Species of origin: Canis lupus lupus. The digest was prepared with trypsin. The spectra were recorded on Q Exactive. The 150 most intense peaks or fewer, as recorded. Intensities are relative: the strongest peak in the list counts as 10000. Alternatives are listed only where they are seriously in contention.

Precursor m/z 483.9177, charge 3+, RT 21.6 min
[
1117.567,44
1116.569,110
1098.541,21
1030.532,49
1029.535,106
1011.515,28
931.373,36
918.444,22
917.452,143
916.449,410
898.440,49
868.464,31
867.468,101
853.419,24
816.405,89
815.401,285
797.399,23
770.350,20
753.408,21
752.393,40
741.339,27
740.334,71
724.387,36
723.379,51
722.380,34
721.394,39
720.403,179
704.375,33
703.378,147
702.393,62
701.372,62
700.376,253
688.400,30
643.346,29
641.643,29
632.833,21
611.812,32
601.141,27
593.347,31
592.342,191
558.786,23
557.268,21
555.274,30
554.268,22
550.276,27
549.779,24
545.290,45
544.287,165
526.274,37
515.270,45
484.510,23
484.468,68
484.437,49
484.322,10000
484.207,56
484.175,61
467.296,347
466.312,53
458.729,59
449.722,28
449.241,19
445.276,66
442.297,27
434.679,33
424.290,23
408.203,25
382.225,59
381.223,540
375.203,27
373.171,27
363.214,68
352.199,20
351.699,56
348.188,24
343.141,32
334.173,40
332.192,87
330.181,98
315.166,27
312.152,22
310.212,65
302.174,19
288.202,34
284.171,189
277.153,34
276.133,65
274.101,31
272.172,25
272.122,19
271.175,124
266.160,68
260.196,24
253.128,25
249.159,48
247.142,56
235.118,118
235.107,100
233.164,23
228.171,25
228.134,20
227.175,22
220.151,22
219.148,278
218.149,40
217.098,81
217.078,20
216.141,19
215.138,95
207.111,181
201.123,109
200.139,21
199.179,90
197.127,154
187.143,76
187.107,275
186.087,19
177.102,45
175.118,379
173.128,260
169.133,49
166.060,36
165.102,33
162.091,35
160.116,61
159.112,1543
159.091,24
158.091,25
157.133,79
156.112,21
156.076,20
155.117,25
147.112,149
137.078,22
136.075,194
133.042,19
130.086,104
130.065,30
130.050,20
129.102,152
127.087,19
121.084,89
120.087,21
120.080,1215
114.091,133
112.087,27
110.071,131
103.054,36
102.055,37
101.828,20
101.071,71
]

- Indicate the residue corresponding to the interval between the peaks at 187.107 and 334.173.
  The gap equals 147.066 and corresponds to phenylalanine (F), which has a residue mass of 147.068.

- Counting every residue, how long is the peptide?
  13 residues.

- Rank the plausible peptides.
  SVFSLTN(+0.98)GVYPHK
Estimated probability: 0.99
Other contenders: none

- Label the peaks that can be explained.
  imm(H) 110.071, imm(F) 120.080, imm(F) iso1 121.084, y1-H2O 129.102, y1-NH3 130.086, imm(Y) 136.075, imm(Y) iso1 137.078, y1 147.112, a2 159.112, a2 iso1 160.116, internal-SL-CO 173.128, b2 187.107, internal-LT-CO 187.143, internal-LT-H2O 197.127, internal-SL 201.123, internal-FS-CO 207.111, internal-LT 215.138, internal-LT iso1 216.141, internal-FS-H2O 217.098, internal-VF-CO 219.148, internal-VF-CO iso1 220.151, internal-FS 235.107, internal-PH 235.118, internal-VF 247.142, y2-H2O 266.160, internal-N(+0.98)GV 272.122, internal-TN(+0.98)G 274.101, y2 284.171, internal-FSL-H2O 330.181, b3 334.173, internal-FSL 348.188, y3-H2O 363.214, internal-TN(+0.98)GV 373.171, y3 381.223, y3 iso1 382.225, y7^2 408.203, internal-FSLT 449.241, y8-H2O^2 449.722, y8^2 458.729, y9^2 515.270, y4-H2O 526.274, y4 544.287, y4 iso1 545.290, y10-H2O^2 549.779, y10-NH3^2 550.276, y10^2 558.786, y6 700.376, y7 815.401, y7 iso1 816.405, y8-H2O 898.440, y8 916.449, y8 iso1 917.452, y9-H2O 1011.515, y9 1029.535, y9 iso1 1030.532, y10 1116.569, y10 iso1 1117.567

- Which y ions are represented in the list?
  y1, y2, y3, y4, y6, y7, y8, y9 and y10.

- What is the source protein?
  60S ribosomal protein L6 (LOC100856299, A0A8C0PVB3), residues 273 to 285; the same sequence is also encoded elsewhere (other genes: 2).

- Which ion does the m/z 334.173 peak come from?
  Ion: b3. m/z: 334.173. Corresponds to the first 3 residues (SVF), charge 1+.

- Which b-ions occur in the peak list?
  b2 and b3.